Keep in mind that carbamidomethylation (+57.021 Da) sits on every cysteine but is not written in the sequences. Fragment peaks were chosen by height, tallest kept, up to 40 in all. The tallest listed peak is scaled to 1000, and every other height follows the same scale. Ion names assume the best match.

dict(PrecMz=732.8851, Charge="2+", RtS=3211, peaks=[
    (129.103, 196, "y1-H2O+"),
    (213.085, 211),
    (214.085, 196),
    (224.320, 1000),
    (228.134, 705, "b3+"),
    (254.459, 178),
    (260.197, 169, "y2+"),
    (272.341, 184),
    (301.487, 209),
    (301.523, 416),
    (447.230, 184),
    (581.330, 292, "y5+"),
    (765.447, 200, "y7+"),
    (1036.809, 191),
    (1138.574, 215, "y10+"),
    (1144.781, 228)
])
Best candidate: GGIVDEEALYSALK 90%
Modifications: none; Chemical formula: C65H105N15O23; Error: +3.3 ppm; Share of listed intensity explained: 37%

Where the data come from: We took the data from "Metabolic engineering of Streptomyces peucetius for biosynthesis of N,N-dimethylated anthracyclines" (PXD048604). Origin (species): Streptomyces peucetius subsp. caesius. Enzyme: trypsin. The instrument was Q Exactive HF, and the fragmentation method was HCD.